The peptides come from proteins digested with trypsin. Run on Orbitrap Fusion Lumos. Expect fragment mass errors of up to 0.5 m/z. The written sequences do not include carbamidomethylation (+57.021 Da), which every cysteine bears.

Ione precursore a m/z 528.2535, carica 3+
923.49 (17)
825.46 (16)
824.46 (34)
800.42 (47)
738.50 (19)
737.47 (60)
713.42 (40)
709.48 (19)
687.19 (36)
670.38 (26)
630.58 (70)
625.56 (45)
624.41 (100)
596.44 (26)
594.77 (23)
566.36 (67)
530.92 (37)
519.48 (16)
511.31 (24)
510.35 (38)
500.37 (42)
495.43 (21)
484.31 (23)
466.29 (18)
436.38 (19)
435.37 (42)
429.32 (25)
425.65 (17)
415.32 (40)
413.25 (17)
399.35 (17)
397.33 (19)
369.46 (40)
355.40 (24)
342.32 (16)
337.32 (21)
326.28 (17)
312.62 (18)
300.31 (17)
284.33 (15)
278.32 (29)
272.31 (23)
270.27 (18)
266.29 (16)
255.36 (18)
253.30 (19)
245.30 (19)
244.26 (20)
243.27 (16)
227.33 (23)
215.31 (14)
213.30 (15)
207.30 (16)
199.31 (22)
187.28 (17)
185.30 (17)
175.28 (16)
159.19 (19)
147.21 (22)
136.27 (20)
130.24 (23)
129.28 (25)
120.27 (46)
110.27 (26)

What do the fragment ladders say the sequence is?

In neutral form, the 3+ precursor at m/z 528.2535 has a mass of 1581.739 Da.

The y series goes from the C-terminus, and its starting value is water plus a proton (19.018):
y1 175.28: +156.26 = R
y2 272.31: +97.03 = P
y3 435.37: +163.06 = Y
y4 566.36: +130.99 = M
y5 713.42: +147.06 = F
y6 800.42: +87.00 = S
Mass difference, last y ion to MH+: 782.33 = an unresolved gap

From a start of one proton (1.007), the b ions read from the N-terminal end:
b? 326.28: +325.27 = an unresolved gap
b? 413.25: +86.97 = S
b? 484.31: +71.06 = A
b? 670.38: +186.07 = W

b 670.38 plus y 800.42 differs from the neutral mass plus two protons by 112.95 = L/I

These singly charged ions give only part of the sequence: [gap 325.27]SAWLSFMYPR. L is written for L/I.

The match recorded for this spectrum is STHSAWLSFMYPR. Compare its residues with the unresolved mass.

The gap of 325.27 is STH, calculated 325.139.
Calculated mass 1581.740 Da; observed 1581.739 Da.

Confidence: 99%
Identified fragments: 175.28 = y1; 272.31 = y2; 435.37 = y3; 566.36 = y4; 713.42 = y5; 800.42 = y6; 326.28 = b3; 413.25 = b4; 207.30 = b4^2+; 484.31 = b5; 670.38 = b6; 466.29 = b5-18; 500.37 = b9-18^2+; 110.27 = Imm-H; 120.27 = Imm-F; 136.27 = Imm-Y; 159.19 = Imm-W